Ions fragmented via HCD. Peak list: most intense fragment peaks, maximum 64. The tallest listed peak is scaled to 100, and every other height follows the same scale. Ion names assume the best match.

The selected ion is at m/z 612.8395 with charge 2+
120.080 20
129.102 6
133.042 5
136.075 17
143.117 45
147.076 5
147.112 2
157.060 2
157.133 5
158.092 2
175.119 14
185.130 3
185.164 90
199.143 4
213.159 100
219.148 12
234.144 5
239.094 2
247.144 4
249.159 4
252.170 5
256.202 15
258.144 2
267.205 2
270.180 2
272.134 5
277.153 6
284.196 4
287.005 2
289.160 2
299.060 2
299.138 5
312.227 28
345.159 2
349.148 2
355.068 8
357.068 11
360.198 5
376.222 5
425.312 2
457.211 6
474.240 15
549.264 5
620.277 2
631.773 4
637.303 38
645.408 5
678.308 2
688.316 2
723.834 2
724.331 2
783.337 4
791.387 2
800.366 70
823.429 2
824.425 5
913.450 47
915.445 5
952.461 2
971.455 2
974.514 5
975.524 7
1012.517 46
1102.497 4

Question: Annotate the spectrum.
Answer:
* 175.12 = y1+ +R
* 289.16 = y2+ +N
* 360.20 = y3+ +A
* 474.24 = y4+ +N
* 637.30 = y5+ +Y
* 800.37 = y6+ +Y
* 913.45 = y7+ +L
* 1012.52 = y8+ +V
* 213.16 = b2+ +LV
* 312.23 = b3+ +V
* 425.31 = b4+ +L
* 158.09 = y1-NH3+
* 272.13 = y2-NH3+
* 457.21 = y4-NH3+
* 620.28 = y5-NH3+
* 783.34 = y6-NH3+
* 185.16 = a2+
* 199.14 = int VV
* 249.16 = int LY-CO
* 277.15 = int LY
* 349.15 = int YNA
* 376.22 = int VLY
* 136.08 = immonium Y

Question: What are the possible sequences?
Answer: LVVLYYNANR
Assignment confidence: confident, 99%
Lower-ranked matches: n/a